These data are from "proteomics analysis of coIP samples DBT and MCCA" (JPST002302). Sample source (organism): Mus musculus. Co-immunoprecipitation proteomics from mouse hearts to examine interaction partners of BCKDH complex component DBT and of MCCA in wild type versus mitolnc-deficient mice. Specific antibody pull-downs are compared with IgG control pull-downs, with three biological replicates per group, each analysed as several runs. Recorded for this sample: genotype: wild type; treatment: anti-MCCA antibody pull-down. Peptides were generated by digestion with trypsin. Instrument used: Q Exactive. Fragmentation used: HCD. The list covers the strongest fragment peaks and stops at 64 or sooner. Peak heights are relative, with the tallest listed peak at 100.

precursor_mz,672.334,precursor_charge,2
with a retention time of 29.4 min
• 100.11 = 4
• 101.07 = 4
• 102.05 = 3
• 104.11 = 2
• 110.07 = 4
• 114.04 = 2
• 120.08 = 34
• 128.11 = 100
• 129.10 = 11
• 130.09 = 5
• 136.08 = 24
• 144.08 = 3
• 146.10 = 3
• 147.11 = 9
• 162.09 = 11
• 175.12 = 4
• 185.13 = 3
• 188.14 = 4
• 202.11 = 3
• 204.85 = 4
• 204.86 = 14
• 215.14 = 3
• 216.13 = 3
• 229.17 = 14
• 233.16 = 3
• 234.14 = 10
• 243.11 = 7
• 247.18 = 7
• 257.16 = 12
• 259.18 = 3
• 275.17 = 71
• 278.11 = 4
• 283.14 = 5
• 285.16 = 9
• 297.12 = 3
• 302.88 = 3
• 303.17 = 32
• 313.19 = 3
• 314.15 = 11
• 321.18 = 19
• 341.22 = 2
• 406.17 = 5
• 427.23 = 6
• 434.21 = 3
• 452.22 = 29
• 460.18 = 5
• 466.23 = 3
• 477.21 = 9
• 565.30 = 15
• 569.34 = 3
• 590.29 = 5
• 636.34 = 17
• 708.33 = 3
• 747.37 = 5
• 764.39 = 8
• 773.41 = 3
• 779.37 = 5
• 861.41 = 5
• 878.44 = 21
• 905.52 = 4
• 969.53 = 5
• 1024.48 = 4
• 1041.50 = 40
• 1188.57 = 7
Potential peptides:
1. (ac)-IFYNQAIMSSK (prob. 80%)
Ions assigned:
128.11,a1+
275.17,a2+
1041.50,y9+
120.08,F immonium
303.17,b2+
452.22,y4+
136.08,Y immonium
878.44,y8+
321.18,y3+
636.34,y6+
565.30,y5+
314.15,internal-NQA
129.10,y1-H2O+
234.14,y2+
477.21,internal-YNQA
285.16,b2-H2O+
147.11,y1+
764.39,y7+
1188.57,y10+
243.11,internal-NQ
427.23,internal-NQAI
130.09,y1-NH3+
747.37,y7-NH3+
406.17,internal-YNQ
861.41,y8-NH3+
779.37,b6+
278.11,internal-YN
101.07,Q immonium
1024.48,y9-NH3+
466.23,b3+
216.13,y2-H2O+
313.19,internal-QAI
185.13,internal-AI
708.33,b5+
434.21,y4-H2O+